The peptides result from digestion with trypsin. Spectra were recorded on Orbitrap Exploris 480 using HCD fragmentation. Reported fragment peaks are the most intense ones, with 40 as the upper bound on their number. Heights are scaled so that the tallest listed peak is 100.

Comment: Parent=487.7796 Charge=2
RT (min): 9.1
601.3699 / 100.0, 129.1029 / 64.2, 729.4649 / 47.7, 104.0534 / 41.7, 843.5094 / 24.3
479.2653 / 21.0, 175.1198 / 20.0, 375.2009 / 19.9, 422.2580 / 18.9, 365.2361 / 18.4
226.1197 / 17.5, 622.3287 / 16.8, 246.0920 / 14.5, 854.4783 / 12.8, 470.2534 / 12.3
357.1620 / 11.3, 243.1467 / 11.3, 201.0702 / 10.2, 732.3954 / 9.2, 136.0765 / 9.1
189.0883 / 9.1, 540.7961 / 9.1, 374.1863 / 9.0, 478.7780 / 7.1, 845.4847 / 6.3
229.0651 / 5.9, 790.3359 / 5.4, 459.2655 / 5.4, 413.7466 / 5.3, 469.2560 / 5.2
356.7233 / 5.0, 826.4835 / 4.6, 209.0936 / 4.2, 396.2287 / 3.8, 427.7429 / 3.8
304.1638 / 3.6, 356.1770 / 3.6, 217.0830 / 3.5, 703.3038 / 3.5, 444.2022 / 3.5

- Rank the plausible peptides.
  1) MNKILAER (0.99)

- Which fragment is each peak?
  175.1198 -> y1, 304.1638 -> y2, 375.2009 -> y3, 601.3699 -> y5, 729.4649 -> y6, 365.2361 -> y6^2+, 843.5094 -> y7, 422.2580 -> y7^2+, 246.0920 -> b2, 374.1863 -> b3, 356.7233 -> y6-17^2+, 826.4835 -> y7-17, 413.7466 -> y7-17^2+, 229.0651 -> b2-17, 356.1770 -> b3-18, 357.1620 -> b3-17, 478.7780 -> p-18^2+, 479.2653 -> p-17^2+, 243.1467 -> internal NK, 104.0534 -> imm M

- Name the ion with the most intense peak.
  What appears at m/z 601.3699 is y5, namely the last 5 residues (ILAER), charge 1+.